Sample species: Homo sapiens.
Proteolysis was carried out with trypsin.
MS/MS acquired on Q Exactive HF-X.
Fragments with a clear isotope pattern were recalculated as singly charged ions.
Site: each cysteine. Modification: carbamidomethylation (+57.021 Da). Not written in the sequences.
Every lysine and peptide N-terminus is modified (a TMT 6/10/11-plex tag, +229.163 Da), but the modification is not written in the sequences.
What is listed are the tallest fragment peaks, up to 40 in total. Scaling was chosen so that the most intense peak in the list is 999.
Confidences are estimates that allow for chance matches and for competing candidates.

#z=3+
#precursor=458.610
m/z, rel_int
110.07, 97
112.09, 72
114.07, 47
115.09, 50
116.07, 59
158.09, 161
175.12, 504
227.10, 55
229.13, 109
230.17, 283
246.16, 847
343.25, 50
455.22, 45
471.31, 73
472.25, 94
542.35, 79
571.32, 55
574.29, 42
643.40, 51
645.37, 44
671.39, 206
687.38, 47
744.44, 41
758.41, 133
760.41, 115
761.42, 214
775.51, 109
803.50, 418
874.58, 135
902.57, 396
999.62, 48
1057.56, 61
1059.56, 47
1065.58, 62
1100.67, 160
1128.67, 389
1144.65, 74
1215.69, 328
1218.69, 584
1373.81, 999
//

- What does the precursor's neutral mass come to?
  Subtract 1.00728 from the m/z and multiply the result by 3: 1372.808 Da.

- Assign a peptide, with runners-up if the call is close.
  1) SKEVPEAR (high)

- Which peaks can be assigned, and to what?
  imm. R-NH3 = 112.09; y1-NH3 = 158.09; y1 = 175.12; PE internal = 227.10; y2-NH3 = 229.13; cleaved tag = 230.17; y2 = 246.16; y4-NH3 = 455.22; y4 = 472.25; y5 = 571.32; a3 = 775.51; b3 = 803.50; a4 = 874.58; b4 = 902.57; b5 = 999.62; a6 = 1100.67; b6 = 1128.67; parent = 1373.81

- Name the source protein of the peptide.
  Apolipoprotein B-100 (APOB, P04114), residues 767 to 774.

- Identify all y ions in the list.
  y1, y2, y4 and y5.

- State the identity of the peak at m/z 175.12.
  At m/z 175.12 the ion is y1, which denotes the last residue (R), charge 1+.